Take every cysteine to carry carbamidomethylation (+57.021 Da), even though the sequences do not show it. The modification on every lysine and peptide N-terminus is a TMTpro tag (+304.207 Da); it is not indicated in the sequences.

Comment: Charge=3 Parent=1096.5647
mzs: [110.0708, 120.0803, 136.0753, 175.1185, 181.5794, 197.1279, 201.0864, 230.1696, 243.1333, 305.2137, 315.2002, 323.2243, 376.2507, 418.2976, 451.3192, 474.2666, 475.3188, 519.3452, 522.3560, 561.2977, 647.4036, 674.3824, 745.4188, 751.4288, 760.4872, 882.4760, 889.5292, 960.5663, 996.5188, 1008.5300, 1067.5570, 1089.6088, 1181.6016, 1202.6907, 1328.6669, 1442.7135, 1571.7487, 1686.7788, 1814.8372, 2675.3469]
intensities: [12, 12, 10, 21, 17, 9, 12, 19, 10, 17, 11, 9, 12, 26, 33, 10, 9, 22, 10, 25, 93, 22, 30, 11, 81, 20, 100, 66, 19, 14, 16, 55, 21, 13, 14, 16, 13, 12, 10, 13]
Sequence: LTQLEAELTAVQDENFNANHALSGLER (99%)
Formula: C135[13C]7H228N38[15N]2O49
Theoretical neutral mass: 3286.6754 Da
Matched intensity: 81%
Bonds covered: 22 of 26
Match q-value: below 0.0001
Stretches of unproven order: T9-V11, G24-E26
Identified fragments: y1 = 175.1185; y4 = 474.2666; y5 = 561.2977; y6 = 674.3824; y7 = 745.4188; y8 = 882.4760; y9 = 996.5188; y10 = 1067.5570; y11 = 1181.6016; y12 = 1328.6669; y13 = 1442.7135; y14 = 1571.7487; y15 = 1686.7788; y16 = 1814.8372; b1 = 418.2976; b2 = 519.3452; b3 = 647.4036; b4 = 760.4872; b5 = 889.5292; b6 = 960.5663; b7 = 1089.6088; b8 = 1202.6907; int(EA) = 201.0864; int(LE) = 243.1333; imm(H) = 110.0708; imm(F) = 120.0803; tag ion = 305.2137

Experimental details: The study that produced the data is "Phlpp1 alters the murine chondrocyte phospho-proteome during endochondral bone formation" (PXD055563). Sample organism: Mus musculus. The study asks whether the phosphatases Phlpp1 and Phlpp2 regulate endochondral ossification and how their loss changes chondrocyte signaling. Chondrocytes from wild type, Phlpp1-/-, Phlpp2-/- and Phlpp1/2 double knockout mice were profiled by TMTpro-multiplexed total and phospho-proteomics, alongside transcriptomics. Conditions of this sample: material: chondrocytes; extract: total protein (unenriched); fraction: 09. Peptides were produced with trypsin as the protease. The instrument in this experiment was Orbitrap Fusion Lumos.